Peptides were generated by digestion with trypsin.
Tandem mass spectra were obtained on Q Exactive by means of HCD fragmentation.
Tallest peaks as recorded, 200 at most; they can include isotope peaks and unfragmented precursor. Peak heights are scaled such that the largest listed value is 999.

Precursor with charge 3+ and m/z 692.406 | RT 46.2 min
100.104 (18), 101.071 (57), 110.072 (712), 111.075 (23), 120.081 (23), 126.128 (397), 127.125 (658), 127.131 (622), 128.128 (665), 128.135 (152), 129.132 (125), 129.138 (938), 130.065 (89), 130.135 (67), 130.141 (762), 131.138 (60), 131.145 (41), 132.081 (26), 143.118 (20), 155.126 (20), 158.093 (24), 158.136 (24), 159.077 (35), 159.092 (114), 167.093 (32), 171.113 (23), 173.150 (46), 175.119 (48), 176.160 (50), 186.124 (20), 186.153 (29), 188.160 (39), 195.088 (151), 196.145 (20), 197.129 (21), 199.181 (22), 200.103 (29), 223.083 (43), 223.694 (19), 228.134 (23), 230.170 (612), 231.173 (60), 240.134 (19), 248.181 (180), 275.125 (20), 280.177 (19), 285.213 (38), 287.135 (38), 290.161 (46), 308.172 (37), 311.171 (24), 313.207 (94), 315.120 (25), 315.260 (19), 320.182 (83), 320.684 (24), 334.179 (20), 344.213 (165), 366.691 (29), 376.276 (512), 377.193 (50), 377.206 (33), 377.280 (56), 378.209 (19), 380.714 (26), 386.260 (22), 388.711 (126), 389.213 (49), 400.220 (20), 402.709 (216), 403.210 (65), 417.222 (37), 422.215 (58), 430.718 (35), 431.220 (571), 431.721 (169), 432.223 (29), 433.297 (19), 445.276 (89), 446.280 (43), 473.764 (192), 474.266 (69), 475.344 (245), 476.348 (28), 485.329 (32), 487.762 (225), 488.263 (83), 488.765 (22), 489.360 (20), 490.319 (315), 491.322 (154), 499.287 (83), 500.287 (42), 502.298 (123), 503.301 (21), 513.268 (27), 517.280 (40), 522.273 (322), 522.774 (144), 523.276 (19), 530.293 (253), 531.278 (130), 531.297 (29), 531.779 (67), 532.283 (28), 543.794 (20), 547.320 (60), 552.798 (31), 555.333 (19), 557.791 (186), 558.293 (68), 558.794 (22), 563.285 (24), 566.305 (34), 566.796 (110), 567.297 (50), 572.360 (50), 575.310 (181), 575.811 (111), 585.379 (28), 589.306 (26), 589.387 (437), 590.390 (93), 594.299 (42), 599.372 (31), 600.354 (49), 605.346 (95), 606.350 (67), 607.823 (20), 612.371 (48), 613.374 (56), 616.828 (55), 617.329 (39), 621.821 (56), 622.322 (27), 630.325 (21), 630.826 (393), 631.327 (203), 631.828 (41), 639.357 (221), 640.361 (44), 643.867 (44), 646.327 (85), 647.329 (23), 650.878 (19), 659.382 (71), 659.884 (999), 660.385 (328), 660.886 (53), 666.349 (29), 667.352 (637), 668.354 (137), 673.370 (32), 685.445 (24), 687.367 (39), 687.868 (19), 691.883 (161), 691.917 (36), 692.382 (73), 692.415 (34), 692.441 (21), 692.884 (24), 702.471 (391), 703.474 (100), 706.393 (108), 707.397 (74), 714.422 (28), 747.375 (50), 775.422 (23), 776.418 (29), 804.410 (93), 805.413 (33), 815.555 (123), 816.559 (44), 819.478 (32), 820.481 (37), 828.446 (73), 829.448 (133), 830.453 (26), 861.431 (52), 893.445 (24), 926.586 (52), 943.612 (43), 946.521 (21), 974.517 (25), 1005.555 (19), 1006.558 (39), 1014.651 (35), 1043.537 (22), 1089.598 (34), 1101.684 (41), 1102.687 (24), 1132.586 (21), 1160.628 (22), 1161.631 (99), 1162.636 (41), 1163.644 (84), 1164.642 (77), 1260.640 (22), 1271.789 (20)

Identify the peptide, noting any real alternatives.
[TMT6plex]-NWHHGLSAQILNVK[TMT6plex] [highly likely, 90%]

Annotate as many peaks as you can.
101.07  imm. Q
110.07  imm. H
111.08  imm. H iso1
126.13  reporter ion
127.13  reporter ion
127.13  reporter ion
128.13  reporter ion
128.14  reporter ion
129.13  reporter ion
129.14  reporter ion
130.14  reporter ion
130.14  reporter ion
131.14  reporter ion
131.15  reporter ion
143.12  int GL-CO
159.08  int SA
159.09  imm. W
167.09  int HG-CO
171.11  int GL
195.09  int HG
200.10  int AQ
228.13  int LN
230.17  cleaved tag
231.17  cleaved tag iso1
275.13  int HH
287.14  int SAQ
308.17  int HGL
334.18  b3++
344.21  b1
376.28  y1
377.28  y1 iso1
400.22  int LSAQ
402.71  b4++
403.21  b4++ iso1
422.22  b5-H2O++
431.22  b5++
431.72  b5++ iso1
432.22  b5++ iso2
475.34  y2
476.35  y2 iso1
487.76  b6++
488.26  b6++ iso1
488.77  b6++ iso2
502.30  a2
503.30  a2 iso1
513.27  b2-NH3
522.27  b7-H2O++
522.77  b7-H2O++ iso1
523.28  b7-H2O++ iso2
530.29  b2
531.28  b7++
531.30  b2 iso1
531.78  b7++ iso1
532.28  b7++ iso2
557.79  b8-H2O++
558.29  b8-H2O++ iso1
558.79  b8-H2O++ iso2
566.80  b8++
567.30  b8++ iso1
572.36  y3-NH3
589.39  y3
590.39  y3 iso1
599.37  y9-NH3++
621.82  b9-H2O++
622.32  b9-H2O++ iso1
630.83  b9++
631.33  b9++ iso1
631.83  b9++ iso2
639.36  a3
640.36  a3 iso1
667.35  b3
668.35  b3 iso1
685.45  y4-NH3
687.37  b10++
687.87  b10++ iso1
702.47  y4
703.47  y4 iso1
776.42  a4
804.41  b4
805.41  b4 iso1
815.56  y5
816.56  y5 iso1
861.43  b5
926.59  y6-NH3
943.61  y6
946.52  a6
974.52  b6
1014.65  y7
1043.54  b7-H2O
1101.68  y8
1102.69  y8 iso1
1132.59  b8
1260.64  b9
1271.79  y10

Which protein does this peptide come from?
Isoform 5 of LIM domain-binding protein 3 (Ldb3, Q9JKS4-5), residues 313 to 326.